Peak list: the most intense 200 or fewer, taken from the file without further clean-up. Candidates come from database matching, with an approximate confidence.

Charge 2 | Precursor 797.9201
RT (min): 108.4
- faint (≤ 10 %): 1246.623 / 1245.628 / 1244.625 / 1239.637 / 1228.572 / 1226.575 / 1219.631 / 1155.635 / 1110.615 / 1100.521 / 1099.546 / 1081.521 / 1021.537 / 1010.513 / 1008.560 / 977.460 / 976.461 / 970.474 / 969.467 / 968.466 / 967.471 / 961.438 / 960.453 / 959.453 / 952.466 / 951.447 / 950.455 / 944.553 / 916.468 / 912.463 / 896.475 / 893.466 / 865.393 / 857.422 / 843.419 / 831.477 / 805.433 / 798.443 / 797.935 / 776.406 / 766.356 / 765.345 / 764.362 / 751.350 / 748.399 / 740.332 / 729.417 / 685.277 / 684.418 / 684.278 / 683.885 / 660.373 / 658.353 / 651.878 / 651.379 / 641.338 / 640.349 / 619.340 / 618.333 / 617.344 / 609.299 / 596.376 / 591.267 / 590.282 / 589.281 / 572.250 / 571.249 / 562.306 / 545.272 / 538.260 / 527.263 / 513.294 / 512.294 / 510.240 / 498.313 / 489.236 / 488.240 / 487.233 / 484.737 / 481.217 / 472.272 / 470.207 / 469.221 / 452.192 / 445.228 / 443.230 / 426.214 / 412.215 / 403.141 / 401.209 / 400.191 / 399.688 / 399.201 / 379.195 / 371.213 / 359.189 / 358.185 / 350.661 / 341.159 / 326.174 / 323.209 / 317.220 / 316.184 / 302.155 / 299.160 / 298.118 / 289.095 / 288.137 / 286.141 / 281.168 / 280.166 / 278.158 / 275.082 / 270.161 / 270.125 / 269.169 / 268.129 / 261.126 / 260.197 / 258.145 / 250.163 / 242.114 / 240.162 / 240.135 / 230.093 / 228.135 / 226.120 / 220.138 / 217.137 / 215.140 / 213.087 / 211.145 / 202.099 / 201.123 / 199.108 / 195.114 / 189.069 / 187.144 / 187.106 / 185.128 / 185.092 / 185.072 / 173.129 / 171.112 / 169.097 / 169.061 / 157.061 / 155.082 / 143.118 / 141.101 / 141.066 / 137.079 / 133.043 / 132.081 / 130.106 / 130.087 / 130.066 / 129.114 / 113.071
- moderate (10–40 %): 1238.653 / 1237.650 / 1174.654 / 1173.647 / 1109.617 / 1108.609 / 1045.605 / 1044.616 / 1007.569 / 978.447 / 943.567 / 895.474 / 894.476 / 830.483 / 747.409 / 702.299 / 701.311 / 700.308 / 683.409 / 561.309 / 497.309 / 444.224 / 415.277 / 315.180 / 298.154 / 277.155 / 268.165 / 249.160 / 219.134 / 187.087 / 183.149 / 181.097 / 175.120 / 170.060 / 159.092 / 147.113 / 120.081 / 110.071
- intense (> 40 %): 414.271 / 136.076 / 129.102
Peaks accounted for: 120.081 (imm F), 129.102 (y1-H2O+), 130.087 (y1-NH3+), 147.113 (y1+), 159.092 (imm W), 202.099 (a1+), 230.093 (b1+), 260.197 (y2+), 268.165 (int(PGL)), 269.169 (int(PGL) iso1), 317.220 (y3+), 341.159 (b2-NH3+), 358.185 (b2+), 414.271 (y4+), 415.277 (y4+ iso1), 469.221 (b3-H2O+), 470.207 (b3-NH3+), 487.233 (b3+), 488.240 (b3+ iso1), 497.309 (y5-CH4SO+), 498.313 (y5-CH4SO+ iso1), 561.309 (y5+), 571.249 (b4-NH3+), 596.376 (y6-CH4SO+), 660.373 (y6+), 683.409 (y7-CH4SO+), 684.418 (y7-CH4SO+ iso1), 747.409 (y7+), 830.483 (y8-CH4SO+), 894.476 (y8+), 895.474 (y8+ iso1), 896.475 (y8+ iso2), 943.567 (y9-CH4SO+), 1007.569 (y9+), 1044.616 (y10-CH4SO+), 1108.609 (y10+), 1109.617 (y10+ iso1), 1110.615 (y10+ iso2), 1173.647 (y11-CH4SO+), 1174.654 (y11-CH4SO+ iso1), 1219.631 (y11-H2O+), 1237.650 (y11+), 1238.653 (y11+ iso1)
Call: [+43.0058]-WKETLFSVM[+15.9949]PGLK
Probability: 80%
Not ruled out: WK[+43.0058]ETLFSVM[+15.9949]PGLK (10%)
Source protein: Inter-alpha-trypsin inhibitor heavy chain H4 (ITIH4, Q14624)
Location: 814-826
Observed mass: 1593.826 Da

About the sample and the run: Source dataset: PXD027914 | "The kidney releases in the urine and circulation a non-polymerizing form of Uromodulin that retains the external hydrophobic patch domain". The specimen is from Homo sapiens. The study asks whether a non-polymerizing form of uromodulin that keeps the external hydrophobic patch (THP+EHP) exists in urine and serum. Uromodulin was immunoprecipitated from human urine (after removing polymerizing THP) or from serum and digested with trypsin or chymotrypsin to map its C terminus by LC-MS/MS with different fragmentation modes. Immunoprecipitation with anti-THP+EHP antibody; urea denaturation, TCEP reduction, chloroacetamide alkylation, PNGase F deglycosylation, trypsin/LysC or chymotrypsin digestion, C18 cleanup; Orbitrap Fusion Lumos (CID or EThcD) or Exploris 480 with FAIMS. The sample: material: urine; method: Orbitrap Exploris 480, FAIMS 3 compensation voltages, 180 min gradient. Digestion of the proteins employed trypsin. Fragmentation was done with HCD.